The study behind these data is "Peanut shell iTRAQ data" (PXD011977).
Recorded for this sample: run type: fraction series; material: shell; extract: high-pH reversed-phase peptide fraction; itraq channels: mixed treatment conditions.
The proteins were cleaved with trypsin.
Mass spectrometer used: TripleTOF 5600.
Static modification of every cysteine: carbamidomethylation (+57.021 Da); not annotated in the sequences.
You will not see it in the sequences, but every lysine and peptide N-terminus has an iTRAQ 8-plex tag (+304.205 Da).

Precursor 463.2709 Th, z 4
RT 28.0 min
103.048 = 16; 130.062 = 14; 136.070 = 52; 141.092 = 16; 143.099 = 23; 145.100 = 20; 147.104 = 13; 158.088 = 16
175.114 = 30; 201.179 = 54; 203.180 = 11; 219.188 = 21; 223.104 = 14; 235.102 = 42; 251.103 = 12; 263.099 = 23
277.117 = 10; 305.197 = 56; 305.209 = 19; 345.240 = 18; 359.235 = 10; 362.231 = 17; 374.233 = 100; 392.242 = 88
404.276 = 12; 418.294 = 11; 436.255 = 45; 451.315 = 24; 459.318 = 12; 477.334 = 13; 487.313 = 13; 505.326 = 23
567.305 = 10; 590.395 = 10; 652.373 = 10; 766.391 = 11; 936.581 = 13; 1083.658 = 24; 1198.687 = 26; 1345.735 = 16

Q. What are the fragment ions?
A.
451.315 → y1 +K
404.276 → y4(2+) +SIR
936.581 → y5 +E
1083.658 → y6 +F
1198.687 → y7 +D
1345.735 → y8 +F
392.242 → b1 +S
505.326 → b2 +I
590.395 → y2-NH3
487.313 → b2-H2O
477.334 → a2

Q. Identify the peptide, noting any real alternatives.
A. SIFDFESIRK
Confidence in the match: 0.99

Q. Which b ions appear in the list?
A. b1 and b2.

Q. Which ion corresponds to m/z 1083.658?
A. The ion at m/z 1083.658 is y6, corresponding to the last 6 residues (FESIRK), charge 1+.

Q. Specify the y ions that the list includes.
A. y1, y4, y5, y6, y7 and y8.